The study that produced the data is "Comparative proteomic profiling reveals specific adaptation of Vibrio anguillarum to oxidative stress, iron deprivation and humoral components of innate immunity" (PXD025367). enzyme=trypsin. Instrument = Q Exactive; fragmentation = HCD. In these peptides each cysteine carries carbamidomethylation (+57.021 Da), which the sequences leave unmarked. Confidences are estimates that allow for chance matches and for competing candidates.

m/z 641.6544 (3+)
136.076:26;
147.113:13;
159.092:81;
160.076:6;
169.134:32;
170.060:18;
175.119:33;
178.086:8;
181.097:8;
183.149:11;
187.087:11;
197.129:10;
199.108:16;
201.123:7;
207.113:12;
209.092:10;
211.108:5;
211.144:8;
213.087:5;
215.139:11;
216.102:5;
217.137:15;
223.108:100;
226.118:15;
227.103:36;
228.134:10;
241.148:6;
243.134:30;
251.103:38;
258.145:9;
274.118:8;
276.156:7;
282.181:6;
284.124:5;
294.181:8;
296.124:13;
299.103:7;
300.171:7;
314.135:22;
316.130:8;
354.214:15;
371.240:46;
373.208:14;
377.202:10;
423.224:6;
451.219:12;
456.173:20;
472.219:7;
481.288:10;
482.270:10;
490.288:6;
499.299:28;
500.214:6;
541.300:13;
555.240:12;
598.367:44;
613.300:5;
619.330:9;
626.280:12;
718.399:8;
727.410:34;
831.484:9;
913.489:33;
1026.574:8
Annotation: 175.119: y1, 371.240: y3, 499.299: y4, 598.367: y5, 727.410: y6, 913.489: y7, 1026.574: y8, 251.103: b2, 354.214: y3-NH3, 481.288: y4-H2O, 482.270: y4-NH3, 223.108: a2, 169.134: internal PV-CO, 197.129: internal PV, 199.108: internal PE-CO, 209.092: internal PE-H2O, 226.118: internal QP, 227.103: internal PE, 228.134: internal VQ, 274.118: internal SW, 296.124: internal PES-H2O, 300.171: internal WL, 314.135: internal PES, 316.130: internal WE, 500.214: internal PESW, 613.300: internal PESWL, 136.076: imm. Y, 159.092: imm. W
ID: SYFPESWLWEVQPVR
Probability correct: 99%
Molecular formula: C93H127N21O24
Theoretical neutral mass: 1921.9363 Da
Mass error: +2.6 ppm
Stretches of unproven order: S1-Y2, F3-W7, P13-V14